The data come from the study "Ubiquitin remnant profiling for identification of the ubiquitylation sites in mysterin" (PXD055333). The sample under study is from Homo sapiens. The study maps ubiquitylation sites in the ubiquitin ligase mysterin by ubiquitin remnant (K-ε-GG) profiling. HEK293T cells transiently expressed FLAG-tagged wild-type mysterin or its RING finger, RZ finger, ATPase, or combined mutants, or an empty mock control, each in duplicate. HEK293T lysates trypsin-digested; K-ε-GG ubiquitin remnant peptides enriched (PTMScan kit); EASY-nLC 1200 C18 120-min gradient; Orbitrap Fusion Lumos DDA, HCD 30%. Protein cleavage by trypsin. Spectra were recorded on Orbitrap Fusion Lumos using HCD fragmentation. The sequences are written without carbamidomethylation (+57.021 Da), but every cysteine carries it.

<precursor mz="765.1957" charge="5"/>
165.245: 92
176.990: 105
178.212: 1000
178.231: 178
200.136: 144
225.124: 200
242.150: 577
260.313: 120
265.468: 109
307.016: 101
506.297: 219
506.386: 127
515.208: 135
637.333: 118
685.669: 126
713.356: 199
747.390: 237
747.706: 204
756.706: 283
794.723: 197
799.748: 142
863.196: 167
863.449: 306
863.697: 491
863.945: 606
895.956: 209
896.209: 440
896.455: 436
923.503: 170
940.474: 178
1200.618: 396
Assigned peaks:
506.297: y4
1200.618: y10
895.956: y16²⁺
242.150: b2
940.474: b7
225.124: b2-NH3
896.455: y16²⁺ 13C
First choice: LQMPLK[+114.0429]DDHTSRPLWVAPDGHIFLEAFSPVYK
Certainty: weak
Precursor neutral mass: 3820.942 Da